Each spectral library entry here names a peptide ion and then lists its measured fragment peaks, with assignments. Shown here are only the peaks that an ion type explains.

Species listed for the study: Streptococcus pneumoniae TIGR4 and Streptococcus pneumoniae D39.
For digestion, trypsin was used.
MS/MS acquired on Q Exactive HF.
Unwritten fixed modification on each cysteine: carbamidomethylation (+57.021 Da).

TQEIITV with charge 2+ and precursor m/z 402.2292
72.08=961 [immonium V]
74.06=999 [a_1+]
86.10=721 [immonium L/I]
118.09=617 [y_1+]
219.13=253 [y_2+]
230.11=641 [b_2+]
359.16=792 [b_3+]
Match confidence: 0.98

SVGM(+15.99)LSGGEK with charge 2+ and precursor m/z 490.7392
72.08=196 [immonium V]
84.08=221 [immonium K-NH3]
86.10=461 [immonium L/I]
129.10=382 [y_1-H2O+]
130.09=102 [y_1-NH3+]
147.11=199 [y_1+]
159.11=999 [a_2+]
187.11=172 [b_2+]
205.06=56 [int(GM(+15.99))]
244.13=66 [b_3+]
276.16=53 [y_2+]
390.20=96 [y_4+]
477.23=140 [y_5+]
590.31=139 [y_6+]
Match confidence: 0.99

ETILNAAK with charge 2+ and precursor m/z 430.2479
86.10=999 [immonium L/I]
102.06=120 [a_1+]
129.10=102 [y_1-H2O+]
130.09=70 [y_1-NH3+]
147.11=155 [y_1+]
203.10=55 [a_2+]
213.09=80 [b_2-H2O+]
218.15=158 [y_2+]
289.19=136 [y_3+]
299.17=121 [int(LNA)]
386.21=65 [y_4-NH3+]
403.23=251 [y_4+]
516.31=203 [y_5+]
Match confidence: 0.99

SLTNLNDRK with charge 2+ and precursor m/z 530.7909
86.10=999 [immonium L/I]
147.11=85 [y_1+]
173.13=666 [a_2+]
201.12=235 [b_2+]
303.22=79 [y_2+]
430.73=70 [y_7++]
645.37=88 [y_5+]
759.40=63 [y_6+]
860.47=78 [y_7+]
Match confidence: 0.99